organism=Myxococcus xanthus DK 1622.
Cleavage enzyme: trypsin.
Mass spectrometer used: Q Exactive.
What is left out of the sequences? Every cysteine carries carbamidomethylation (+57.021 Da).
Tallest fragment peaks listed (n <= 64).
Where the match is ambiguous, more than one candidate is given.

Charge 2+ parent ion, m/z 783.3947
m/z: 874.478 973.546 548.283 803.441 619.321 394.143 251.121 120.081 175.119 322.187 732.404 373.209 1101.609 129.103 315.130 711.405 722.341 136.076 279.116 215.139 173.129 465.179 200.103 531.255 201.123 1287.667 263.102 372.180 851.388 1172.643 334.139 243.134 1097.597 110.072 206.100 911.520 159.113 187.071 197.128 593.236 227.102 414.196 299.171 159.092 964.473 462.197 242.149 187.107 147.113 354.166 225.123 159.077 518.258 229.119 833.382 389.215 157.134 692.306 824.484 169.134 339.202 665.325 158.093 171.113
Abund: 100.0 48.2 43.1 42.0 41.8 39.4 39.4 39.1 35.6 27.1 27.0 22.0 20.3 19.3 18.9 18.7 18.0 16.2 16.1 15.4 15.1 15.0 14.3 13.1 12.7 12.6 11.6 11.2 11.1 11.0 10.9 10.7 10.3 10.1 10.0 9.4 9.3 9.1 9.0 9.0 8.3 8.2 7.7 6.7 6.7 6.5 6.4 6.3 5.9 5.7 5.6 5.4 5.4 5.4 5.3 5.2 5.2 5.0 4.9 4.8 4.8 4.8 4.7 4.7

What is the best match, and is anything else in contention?
MFDAQVAALAPEFR - 0.99

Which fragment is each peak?
175.12 (y1), 322.19 (y2), 548.28 (y4), 619.32 (y5), 732.40 (y6), 803.44 (y7), 874.48 (y8), 973.55 (y9), 1101.61 (y10), 1172.64 (y11), 1287.67 (y12), 279.12 (b2), 394.14 (b3), 465.18 (b4), 593.24 (b5), 692.31 (b6), 158.09 (y1-NH3), 531.26 (y4-NH3), 251.12 (a2), 159.08 (internal DA-CO), 171.11 (internal VA), 187.07 (internal DA), 200.10 (internal AQ), 227.10 (internal PE), 242.15 (internal VAA), 263.10 (internal FD), 299.17 (internal AQV), 315.13 (internal DAQ), 334.14 (internal FDA), 414.20 (internal DAQV), 462.20 (internal FDAQ), 120.08 (imm F)

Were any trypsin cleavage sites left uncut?
None present.

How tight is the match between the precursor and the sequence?
The calculated m/z equals 783.3927; accordingly, the error equals +2.6 ppm.